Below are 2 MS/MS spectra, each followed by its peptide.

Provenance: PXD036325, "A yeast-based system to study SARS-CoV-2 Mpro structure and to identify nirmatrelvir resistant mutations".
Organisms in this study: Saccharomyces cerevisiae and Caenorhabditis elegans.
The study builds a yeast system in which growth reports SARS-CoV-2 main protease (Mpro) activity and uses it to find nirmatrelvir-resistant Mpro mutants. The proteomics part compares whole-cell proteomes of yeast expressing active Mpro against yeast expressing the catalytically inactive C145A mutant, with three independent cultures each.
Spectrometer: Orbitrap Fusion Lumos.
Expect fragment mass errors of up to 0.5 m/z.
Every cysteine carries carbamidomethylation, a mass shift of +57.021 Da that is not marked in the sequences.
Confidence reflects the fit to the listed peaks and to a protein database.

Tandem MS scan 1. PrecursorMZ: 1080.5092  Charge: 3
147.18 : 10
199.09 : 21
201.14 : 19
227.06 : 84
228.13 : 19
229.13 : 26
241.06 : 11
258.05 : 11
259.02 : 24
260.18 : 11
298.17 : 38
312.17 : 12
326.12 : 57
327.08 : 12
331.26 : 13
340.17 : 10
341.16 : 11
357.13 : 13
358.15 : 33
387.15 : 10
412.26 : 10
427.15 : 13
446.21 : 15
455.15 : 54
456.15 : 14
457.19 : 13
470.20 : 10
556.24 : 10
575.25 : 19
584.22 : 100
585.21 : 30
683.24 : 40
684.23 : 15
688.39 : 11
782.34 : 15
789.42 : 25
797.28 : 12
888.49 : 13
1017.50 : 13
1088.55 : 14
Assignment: (ac)-S(ph)DVEEVVEVQEETVVEQTAEVTIEDALK - almost certain
Modified residues: acetylation on the N-terminus and phosphorylation on S1; Share of listed intensity explained: 62%; Backbone bonds with an ion: 10 of 27
Peak assignments: y1 = 147.18 | y2 = 260.18 | y3 = 331.26 | y4 = 446.21 | y5 = 575.25 | y6 = 688.39 | y7 = 789.42 | y8 = 888.49 | y9 = 1017.50 | y10 = 1088.55 | b2-H3PO4 = 227.06 | b3-H3PO4 = 326.12 | b4-H3PO4 = 455.15 | b5-H3PO4 = 584.22 | b6-H3PO4 = 683.24 | b7-H3PO4 = 782.34 | b4-H3PO4 M+1 = 456.15 | b5-H3PO4 M+1 = 585.21 | b6-H3PO4 M+1 = 684.23

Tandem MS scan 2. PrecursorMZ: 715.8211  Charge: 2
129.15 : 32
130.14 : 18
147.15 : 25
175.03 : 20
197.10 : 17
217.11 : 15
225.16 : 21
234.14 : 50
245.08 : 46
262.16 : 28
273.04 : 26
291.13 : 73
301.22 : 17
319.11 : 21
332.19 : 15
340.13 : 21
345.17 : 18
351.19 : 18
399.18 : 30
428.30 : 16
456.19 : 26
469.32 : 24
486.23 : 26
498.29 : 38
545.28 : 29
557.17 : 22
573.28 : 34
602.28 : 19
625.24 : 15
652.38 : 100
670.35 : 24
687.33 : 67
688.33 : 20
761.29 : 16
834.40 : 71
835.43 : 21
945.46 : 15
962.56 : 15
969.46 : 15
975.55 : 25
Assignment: (-nh3)-QLDEQFNSSHSR - almost certain
Modified residues: ammonia loss on the N-terminus; Share of listed intensity explained: 37%; Backbone bonds with an ion: 10 of 11
Peak assignments: y1 = 175.03 | y2 = 262.16 | y3 = 399.18 | y4 = 486.23 | y5 = 573.28 | y6 = 687.33 | y7 = 834.40 | y8 = 962.56 | b2 = 225.16 | b3 = 340.13 | b4 = 469.32 | a2 = 197.10 | b8 or y8-NH3 = 945.46 | y6 M+1 = 688.33 | y7 M+1 = 835.43